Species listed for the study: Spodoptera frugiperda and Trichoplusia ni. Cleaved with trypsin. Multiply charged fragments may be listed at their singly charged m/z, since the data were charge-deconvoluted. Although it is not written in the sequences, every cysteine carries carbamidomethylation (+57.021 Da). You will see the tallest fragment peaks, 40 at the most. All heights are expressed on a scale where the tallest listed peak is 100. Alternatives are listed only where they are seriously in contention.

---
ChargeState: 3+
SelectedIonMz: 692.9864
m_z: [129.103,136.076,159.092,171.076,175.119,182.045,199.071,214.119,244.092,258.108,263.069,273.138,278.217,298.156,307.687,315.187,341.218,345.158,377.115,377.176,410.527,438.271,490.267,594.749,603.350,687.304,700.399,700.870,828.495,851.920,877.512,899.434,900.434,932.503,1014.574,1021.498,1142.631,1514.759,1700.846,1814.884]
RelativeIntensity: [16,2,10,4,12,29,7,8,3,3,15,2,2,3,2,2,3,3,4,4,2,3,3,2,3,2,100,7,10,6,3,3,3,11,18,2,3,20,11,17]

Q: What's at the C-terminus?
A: R, that is, arginine.

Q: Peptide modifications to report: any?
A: Yes, modified as follows: oxidation on M2.

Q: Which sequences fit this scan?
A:
1) DM[Oxidation]NWDQEQWKPLISDR, probability 99%

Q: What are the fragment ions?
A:
* 159.09 = imm(W)
* 175.12 = y1
* 199.07 = b2-CH4SO
* 244.09 = internal-DQ
* 258.11 = internal-QE
* 263.07 = b2
* 377.12 = b3
* 377.18 = y3
* 490.27 = y4
* 603.35 = y5
* 687.30 = prec-NH3+++
* 700.40 = y6
* 828.50 = y7
* 899.43 = y14-NH3++
* 1014.57 = y8
* 1142.63 = y9
* 1514.76 = y12
* 1700.85 = y13
* 1814.88 = y14

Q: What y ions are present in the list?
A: y1, y3, y4, y5, y6, y7, y8, y9, y12, y13 and y14.